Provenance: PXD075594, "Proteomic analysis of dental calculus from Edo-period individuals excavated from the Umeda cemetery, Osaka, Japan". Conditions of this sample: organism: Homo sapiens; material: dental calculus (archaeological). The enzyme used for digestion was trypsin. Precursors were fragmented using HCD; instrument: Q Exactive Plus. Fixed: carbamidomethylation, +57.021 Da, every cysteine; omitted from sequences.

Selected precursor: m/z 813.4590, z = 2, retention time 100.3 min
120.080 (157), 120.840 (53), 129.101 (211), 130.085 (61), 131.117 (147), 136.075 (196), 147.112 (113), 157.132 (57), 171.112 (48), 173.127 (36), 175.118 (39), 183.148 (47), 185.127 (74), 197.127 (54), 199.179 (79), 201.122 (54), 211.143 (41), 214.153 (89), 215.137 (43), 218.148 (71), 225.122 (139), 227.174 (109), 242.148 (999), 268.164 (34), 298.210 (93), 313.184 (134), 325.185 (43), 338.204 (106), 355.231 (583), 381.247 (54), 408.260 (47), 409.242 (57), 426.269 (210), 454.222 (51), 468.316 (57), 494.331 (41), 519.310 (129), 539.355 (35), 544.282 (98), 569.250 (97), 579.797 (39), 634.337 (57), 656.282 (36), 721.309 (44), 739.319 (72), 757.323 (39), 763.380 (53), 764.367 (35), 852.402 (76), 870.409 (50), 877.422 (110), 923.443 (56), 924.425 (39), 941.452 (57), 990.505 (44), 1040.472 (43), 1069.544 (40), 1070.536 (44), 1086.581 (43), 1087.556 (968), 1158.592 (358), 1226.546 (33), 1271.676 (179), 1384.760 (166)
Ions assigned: {"147.11": "y1 +K", "218.15": "y2 +A", "519.31": "y5 +STI", "763.38": "y7 +DE", "877.42": "y8 +N", "990.51": "y9 +L", "1087.56": "y10 +P", "544.28": "y10(2+)", "1158.59": "y11 +A", "579.80": "y11(2+)", "1271.68": "y12 +L", "1384.76": "y13 +L", "242.15": "b2 +IQ", "355.23": "b3 +L", "468.32": "b4 +L", "539.36": "b5 +A", "129.10": "y1-H2O", "130.09": "y1-NH3", "201.12": "y2-NH3", "1069.54": "y10-H2O", "1070.54": "y10-NH3", "225.12": "b2-NH3", "338.20": "b3-NH3", "214.15": "a2", "157.13": "int. LA-CO", "183.15": "int. PL-CO", "185.13": "int. LA", "197.13": "int. TI-H2O", "199.18": "int. LL-CO", "211.14": "int. PL", "215.14": "int. TI", "227.17": "int. LL", "298.21": "int. LLA", "325.19": "int. PLN", "426.27": "int. QLLA", "569.25": "int. PLNDE", "656.28": "int. PLNDES"}
Proposed peptides:
  IQLLAPLNDESTIAK, probability 0.98
Modified residues: none
Formula: C72H124N18O24
Monoisotopic mass: 1624.9036 Da
Matched intensity: 77%
Order not fixed by the main ion series: I1-Q2, D9-E10, S11-I13